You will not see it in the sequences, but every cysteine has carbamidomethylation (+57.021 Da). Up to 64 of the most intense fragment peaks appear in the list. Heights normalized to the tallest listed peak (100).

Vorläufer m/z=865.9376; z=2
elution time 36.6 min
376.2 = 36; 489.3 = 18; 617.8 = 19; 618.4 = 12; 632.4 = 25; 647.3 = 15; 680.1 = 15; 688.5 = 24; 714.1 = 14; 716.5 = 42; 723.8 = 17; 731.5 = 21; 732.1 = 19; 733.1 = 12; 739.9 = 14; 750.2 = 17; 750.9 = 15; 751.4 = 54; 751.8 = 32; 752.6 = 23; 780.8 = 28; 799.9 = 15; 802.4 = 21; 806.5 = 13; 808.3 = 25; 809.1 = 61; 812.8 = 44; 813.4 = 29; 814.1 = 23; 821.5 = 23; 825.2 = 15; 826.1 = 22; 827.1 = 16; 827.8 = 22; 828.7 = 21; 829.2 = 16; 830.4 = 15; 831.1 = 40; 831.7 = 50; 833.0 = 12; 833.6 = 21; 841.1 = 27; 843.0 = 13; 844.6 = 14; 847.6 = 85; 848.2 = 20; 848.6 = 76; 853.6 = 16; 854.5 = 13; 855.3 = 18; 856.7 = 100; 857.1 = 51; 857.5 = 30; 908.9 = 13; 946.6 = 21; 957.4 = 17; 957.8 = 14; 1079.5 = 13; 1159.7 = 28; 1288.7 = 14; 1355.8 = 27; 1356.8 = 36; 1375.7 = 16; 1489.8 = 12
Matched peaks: y3 +SNR at 376.2; y4 +I at 489.3; y6 +VK at 716.5; y7 +D at 831.7; y8 +D at 946.6; y10 +NV at 1159.7; y11 +E at 1288.7; y12 +S at 1375.7; y12^2 at 688.5; y13^2 +A at 723.8; y14^2 +L at 780.8; b13 at 1355.8; precursor-H2O^2 at 856.7
Rank 1: GNLASENVDDVKISNR, almost certain
Calculated monoisotopic mass: 1729.8595 Da
Share of listed intensity explained: 26%
Bond coverage: 10 of 15
Neutral mass: 1729.861 Da
Order taken from the database: G1-N2, N7-V8, V11-K12, S14-R16

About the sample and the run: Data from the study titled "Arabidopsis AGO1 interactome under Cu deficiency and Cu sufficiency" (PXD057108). Organism(s): Arabidopsis thaliana. The study searches for proteins interacting with ARGONAUTE 1 (AGO1) in Arabidopsis seedlings grown under copper deficiency or copper sufficiency. Twin-Strep-tagged AGO1 complexes from independent transgenic lines were affinity purified and identified by tandem MS, with a TST-GFP line as a control for nonspecific binding. Digest: trypsin. Acquisition details: instrument Orbitrap Fusion, fragmentation CID. Expect fragment mass errors of up to 0.5 m/z.